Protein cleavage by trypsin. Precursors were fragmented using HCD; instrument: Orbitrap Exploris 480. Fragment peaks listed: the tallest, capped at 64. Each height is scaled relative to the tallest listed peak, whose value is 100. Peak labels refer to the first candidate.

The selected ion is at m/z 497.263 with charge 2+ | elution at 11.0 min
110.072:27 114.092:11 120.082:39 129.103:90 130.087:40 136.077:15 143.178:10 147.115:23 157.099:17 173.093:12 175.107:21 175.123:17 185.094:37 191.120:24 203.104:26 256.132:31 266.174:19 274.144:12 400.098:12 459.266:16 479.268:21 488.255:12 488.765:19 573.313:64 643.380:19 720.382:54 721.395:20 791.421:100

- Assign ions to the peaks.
    459.266 y4
  573.313 y5
  720.382 y6
  791.421 y7
  203.104 b2
  274.144 b3
  185.094 b2-H2O
  256.132 b3-H2O
  175.107 a2
  488.255 p-H2O^2+
  173.093 internal-TA
  120.082 F immonium

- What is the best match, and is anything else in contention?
    TTAFNAVNR [secure]

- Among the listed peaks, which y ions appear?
  y4, y5, y6 and y7.

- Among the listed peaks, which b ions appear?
  b2 and b3.